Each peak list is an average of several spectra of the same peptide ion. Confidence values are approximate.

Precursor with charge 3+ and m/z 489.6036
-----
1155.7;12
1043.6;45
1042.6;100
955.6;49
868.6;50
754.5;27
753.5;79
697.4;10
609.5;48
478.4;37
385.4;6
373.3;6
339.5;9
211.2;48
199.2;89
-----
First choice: TPIISSDGSILHAR
Estimated probability: 0.99
Molecular formula: C63H107N19O21 | Monoisotopic mass: 1465.7889 Da | Matched intensity: 87% | Order not fixed by the main ion series: T1-P2, G8-S9, I10-R14
Assigned peaks:
-----
1155.7;12 (y11)
1043.6;45 (y10 iso1)
1042.6;100 (y10)
955.6;49 (y9)
868.6;50 (y8)
754.5;27 (y7 iso1)
753.5;79 (y7)
697.4;10 (unassigned)
609.5;48 (y5)
478.4;37 (y9++ or y4-H2O)
385.4;6 (unassigned)
373.3;6 (unassigned)
339.5;9 (unassigned)
211.2;48 (unassigned)
199.2;89 (b2)
-----

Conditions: The biological source of the sample is Zea mays. Frag. method: HCD. Fragment tolerance: 0.5 m/z.